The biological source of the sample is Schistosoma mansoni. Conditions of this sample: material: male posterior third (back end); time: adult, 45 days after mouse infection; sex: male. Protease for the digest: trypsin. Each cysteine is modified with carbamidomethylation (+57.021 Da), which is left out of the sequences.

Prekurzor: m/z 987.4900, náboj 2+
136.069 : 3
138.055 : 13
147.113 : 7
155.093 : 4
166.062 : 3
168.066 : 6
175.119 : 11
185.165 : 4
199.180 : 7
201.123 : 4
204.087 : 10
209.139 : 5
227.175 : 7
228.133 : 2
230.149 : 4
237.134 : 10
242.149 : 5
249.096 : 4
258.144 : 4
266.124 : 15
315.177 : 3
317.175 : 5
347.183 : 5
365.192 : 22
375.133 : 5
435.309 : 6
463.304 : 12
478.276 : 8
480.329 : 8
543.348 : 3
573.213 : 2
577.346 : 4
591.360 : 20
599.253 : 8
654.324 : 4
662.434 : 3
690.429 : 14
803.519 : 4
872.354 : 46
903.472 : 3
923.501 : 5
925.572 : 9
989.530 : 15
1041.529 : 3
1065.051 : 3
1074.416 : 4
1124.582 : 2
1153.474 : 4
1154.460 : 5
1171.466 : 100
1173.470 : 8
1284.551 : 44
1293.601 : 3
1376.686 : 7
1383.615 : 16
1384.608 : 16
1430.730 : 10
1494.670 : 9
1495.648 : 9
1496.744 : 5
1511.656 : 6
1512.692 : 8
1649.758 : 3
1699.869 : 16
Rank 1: LIVHQVIPSDSGEYTCR (high)
Modifications: only the fixed ones | Molecular formula: C85H136N24O28S | Calculated mass: 1972.9677 Da | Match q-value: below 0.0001
Labelled peaks:
136.069 : 3 n/a
138.055 : 13 n/a
147.113 : 7 n/a
155.093 : 4 n/a
166.062 : 3 n/a
168.066 : 6 n/a
175.119 : 11 y1+
185.165 : 4 n/a
199.180 : 7 a2+
201.123 : 4 n/a
204.087 : 10 n/a
209.139 : 5 internal-VH-CO
227.175 : 7 b2+
228.133 : 2 internal-QV
230.149 : 4 n/a
237.134 : 10 internal-VH
242.149 : 5 n/a
249.096 : 4 n/a
258.144 : 4 n/a
266.124 : 15 internal-HQ
315.177 : 3 n/a
317.175 : 5 n/a
347.183 : 5 n/a
365.192 : 22 internal-VHQ
375.133 : 5 n/a
435.309 : 6 a4+
463.304 : 12 b4+
478.276 : 8 internal-IVHQ
480.329 : 8 n/a
543.348 : 3 n/a
573.213 : 2 internal-PSDSGE
577.346 : 4 n/a
591.360 : 20 b5+
599.253 : 8 y4+
654.324 : 4 n/a
662.434 : 3 a6+
690.429 : 14 b6+
803.519 : 4 b7+
872.354 : 46 y7+
903.472 : 3 n/a
923.501 : 5 n/a
925.572 : 9 n/a
989.530 : 15 n/a
1041.529 : 3 n/a
1065.051 : 3 n/a
1074.416 : 4 y9+
1124.582 : 2 n/a
1153.474 : 4 n/a
1154.460 : 5 n/a
1171.466 : 100 y10+
1173.470 : 8 n/a
1284.551 : 44 y11+
1293.601 : 3 n/a
1376.686 : 7 n/a
1383.615 : 16 y12+
1384.608 : 16 y12+ M+1
1430.730 : 10 n/a
1494.670 : 9 n/a
1495.648 : 9 n/a
1496.744 : 5 n/a
1511.656 : 6 n/a
1512.692 : 8 n/a
1649.758 : 3 n/a
1699.869 : 16 n/a